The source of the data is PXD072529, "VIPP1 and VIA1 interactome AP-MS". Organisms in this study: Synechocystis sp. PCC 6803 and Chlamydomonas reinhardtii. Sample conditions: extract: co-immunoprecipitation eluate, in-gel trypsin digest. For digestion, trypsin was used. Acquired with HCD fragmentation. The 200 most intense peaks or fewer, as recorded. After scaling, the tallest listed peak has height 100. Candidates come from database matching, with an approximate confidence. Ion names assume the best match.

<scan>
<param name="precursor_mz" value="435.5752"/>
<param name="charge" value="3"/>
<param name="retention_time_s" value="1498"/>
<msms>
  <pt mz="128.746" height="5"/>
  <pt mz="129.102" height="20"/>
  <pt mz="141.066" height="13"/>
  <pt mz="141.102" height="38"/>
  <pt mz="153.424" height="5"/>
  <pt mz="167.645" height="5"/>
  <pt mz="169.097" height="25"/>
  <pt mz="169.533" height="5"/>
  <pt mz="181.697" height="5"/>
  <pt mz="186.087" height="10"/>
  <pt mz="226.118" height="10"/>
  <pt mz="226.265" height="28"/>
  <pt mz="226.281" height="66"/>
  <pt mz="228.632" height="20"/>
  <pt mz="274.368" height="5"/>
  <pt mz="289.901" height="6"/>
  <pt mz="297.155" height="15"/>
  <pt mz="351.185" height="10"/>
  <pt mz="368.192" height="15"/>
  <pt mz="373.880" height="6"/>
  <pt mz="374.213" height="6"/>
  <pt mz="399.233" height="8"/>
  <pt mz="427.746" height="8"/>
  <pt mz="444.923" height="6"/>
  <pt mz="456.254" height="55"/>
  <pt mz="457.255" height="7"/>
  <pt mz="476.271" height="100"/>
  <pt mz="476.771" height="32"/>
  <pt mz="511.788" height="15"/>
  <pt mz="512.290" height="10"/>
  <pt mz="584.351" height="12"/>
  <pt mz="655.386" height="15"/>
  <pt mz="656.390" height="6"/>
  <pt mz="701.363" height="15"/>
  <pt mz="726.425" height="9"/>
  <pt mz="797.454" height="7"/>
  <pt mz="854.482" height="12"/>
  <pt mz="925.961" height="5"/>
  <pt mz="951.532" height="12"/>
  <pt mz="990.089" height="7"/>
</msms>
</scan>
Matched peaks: 141.102 AP-28 internal, 169.097 AP internal, 186.087 b3, 226.118 GAP internal, 228.632 y4^2, 297.155 GAPA internal, 368.192 PGAAA internal, 373.880 y12^3, 374.213 y12^3 13C, 399.233 y8^2, 427.746 y9^2, 456.254 y4, 457.255 y4 13C, 476.271 y10^2, 476.771 y10^2 13C, 511.788 y11^2, 512.290 y11^2 13C, 584.351 y5, 655.386 y6, 656.390 y6 13C, 726.425 y7, 797.454 y8, 854.482 y9, 951.532 y10
Candidate: GGAPAPGAAAKPPSR (0.99)
Mods: none
Chemical formula: C56H93N19O17
Theoretical neutral mass: 1303.6997 Da
Backbone bonds with an ion: 9 of 14
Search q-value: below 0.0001
Protein match: Uncharacterized protein (CHLRE_07g350350v5, A8IU61)
Protein positions: 754-768
Neutral mass: 1303.704 Da